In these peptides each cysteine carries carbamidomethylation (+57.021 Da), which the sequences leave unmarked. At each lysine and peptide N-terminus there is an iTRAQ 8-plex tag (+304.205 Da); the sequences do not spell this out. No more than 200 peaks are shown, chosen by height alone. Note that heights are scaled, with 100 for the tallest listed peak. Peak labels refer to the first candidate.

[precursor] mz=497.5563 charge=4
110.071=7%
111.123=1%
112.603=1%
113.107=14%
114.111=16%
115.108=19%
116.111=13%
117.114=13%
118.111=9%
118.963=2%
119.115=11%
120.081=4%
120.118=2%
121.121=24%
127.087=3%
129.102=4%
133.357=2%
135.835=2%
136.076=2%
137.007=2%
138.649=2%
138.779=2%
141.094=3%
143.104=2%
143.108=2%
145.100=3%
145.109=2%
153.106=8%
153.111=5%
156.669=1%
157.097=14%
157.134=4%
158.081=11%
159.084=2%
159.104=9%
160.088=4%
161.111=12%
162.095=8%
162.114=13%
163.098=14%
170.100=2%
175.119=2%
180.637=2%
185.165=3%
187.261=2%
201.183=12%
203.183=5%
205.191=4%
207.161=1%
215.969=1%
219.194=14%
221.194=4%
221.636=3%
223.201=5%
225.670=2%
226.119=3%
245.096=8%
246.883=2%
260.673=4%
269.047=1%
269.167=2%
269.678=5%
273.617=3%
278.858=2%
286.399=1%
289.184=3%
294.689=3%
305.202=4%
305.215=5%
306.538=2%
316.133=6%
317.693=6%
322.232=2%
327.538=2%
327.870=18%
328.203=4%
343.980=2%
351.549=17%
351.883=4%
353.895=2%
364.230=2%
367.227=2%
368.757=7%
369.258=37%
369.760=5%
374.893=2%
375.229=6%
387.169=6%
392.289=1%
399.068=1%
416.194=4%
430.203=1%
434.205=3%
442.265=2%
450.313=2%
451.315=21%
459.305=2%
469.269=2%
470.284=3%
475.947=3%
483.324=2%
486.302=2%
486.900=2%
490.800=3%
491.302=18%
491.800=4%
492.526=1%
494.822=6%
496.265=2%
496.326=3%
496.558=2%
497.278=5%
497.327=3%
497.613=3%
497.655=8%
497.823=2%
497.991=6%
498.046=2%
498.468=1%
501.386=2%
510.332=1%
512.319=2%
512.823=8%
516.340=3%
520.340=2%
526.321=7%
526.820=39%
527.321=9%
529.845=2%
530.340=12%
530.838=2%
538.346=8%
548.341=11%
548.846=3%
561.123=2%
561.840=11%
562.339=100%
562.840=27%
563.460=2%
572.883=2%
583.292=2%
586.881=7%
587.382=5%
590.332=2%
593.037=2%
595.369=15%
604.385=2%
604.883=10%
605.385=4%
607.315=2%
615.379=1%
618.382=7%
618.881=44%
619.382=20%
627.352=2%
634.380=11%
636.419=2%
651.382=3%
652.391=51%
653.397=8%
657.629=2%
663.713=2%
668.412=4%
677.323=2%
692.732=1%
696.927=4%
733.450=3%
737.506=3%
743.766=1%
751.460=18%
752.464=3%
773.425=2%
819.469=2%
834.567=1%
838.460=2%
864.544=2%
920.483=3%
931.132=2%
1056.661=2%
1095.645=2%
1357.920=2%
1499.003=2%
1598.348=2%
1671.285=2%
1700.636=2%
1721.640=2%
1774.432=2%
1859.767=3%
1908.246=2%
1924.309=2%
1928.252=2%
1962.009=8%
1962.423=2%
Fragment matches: 113.107 = reporter | 114.111 = reporter | 115.108 = reporter | 116.111 = reporter | 117.114 = reporter | 118.111 = reporter | 119.115 = reporter | 120.118 = reporter | 121.121 = reporter | 129.102 = internal-VG-CO | 157.097 = internal-VG | 245.096 = internal-PM[Oxidation] | 260.673 = y2-H2O++ | 269.678 = y2++ | 289.184 = y3-H2O++ | 305.215 = tag ion | 316.133 = internal-PM[Oxidation]A | 317.693 = y4-H2O++ | 367.227 = y5-H2O++ | 369.258 = b1++ | 369.760 = b1++ isotope | 387.169 = internal-PM[Oxidation]AA | 451.315 = y1 | 491.302 = b3++ | 491.800 = b3++ isotope | 520.340 = y2-H2O | 526.820 = b4++ | 527.321 = b4++ isotope | 538.346 = y2 | 562.339 = b5++ | 562.840 = b5++ isotope | 595.369 = y3 | 618.881 = b6++ | 619.382 = b6++ isotope | 634.380 = y4-H2O | 652.391 = y4 | 653.397 = y4 isotope | 668.412 = b7++ | 696.927 = b8++ | 733.450 = y5-H2O | 737.506 = b1 | 751.460 = y5 | 752.464 = y5 isotope | 834.567 = b2 | 864.544 = y6
Call: KPM[Oxidation]AAIVGGSK
Confidence in the match: probable, 90%
Close rivals: KP[Oxidation]MAAIVGGSK - outside chance, 10%
Modified residues: oxidation on M3
Monoisotopic mass: 1986.2064 Da
Error: -5.2 ppm
Bonds covered: 10 of 10
Stretches of unproven order: none

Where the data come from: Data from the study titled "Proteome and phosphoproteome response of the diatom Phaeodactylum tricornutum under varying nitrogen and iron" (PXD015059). The sample under study is from Phaeodactylum tricornutum. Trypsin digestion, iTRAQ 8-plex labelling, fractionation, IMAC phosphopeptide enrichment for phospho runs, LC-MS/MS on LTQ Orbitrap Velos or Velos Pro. Sample conditions: material: cells; fraction: fraction 1. Source instrument: LTQ Orbitrap Velos.